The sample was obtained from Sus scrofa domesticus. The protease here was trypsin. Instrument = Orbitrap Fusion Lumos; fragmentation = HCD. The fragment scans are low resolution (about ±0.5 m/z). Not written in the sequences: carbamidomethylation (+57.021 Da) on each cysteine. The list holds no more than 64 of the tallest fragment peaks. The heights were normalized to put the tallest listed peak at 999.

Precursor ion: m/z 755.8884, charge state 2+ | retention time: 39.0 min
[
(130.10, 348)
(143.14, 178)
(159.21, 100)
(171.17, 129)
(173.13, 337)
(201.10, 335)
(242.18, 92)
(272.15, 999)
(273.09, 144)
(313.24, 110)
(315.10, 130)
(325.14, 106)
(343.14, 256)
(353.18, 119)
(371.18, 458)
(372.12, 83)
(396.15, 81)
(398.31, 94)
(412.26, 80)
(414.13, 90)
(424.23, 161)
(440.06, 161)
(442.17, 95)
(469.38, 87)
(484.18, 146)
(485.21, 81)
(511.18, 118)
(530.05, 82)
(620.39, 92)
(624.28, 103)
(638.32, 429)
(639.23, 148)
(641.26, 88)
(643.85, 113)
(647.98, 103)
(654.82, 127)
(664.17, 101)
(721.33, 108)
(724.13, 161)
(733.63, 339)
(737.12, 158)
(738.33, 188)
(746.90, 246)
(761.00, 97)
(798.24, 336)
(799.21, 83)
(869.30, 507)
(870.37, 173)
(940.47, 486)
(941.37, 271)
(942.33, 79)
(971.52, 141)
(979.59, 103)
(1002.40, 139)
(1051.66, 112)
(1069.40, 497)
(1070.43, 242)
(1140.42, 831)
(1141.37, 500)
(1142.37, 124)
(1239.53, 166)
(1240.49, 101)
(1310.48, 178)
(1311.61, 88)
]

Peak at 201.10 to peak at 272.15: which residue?
Gap 71.05: alanine (A), residue mass 71.04.

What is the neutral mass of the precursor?
1509.762 Da, calculated as (m/z − 1.00728) × 2.

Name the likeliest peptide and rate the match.
SIAVAEAACPGITDK(+8) (99%)

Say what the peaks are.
{"a2": 173.13, "b2": 201.10, "b3": 272.15, "a4": 343.14, "b4-H2O or y3-H2O": 353.18, "y3 or b4": 371.18, "a5": 414.13, "b5-H2O": 424.23, "b5": 442.17, "y4": 484.18, "y12 2+ or y6-H2O": 620.39, "b7-H2O": 624.28, "y6": 638.32, "y6 M+1": 639.23, "precursor-H2O 2+": 746.90, "y7": 798.24, "y7 M+1": 799.21, "y8": 869.30, "y8 M+1": 870.37, "y9": 940.47, "y9 M+1": 941.37, "y10": 1069.40, "y10 M+1": 1070.43, "y11": 1140.42, "y11 M+1": 1141.37, "y12": 1239.53, "y12 M+1": 1240.49, "y13": 1310.48, "y13 M+1": 1311.61}

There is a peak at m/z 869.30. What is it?
m/z 869.30 is y8: the last 8 residues (ACPGITDK), charge 1+.

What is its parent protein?
Serine/threonine-protein kinase 26 (A0A4X1WA57), residues 544 to 558; number of other genes with the same peptide: 13.

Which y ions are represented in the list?
y4, y6, y7, y8, y9, y10, y11, y12 and y13.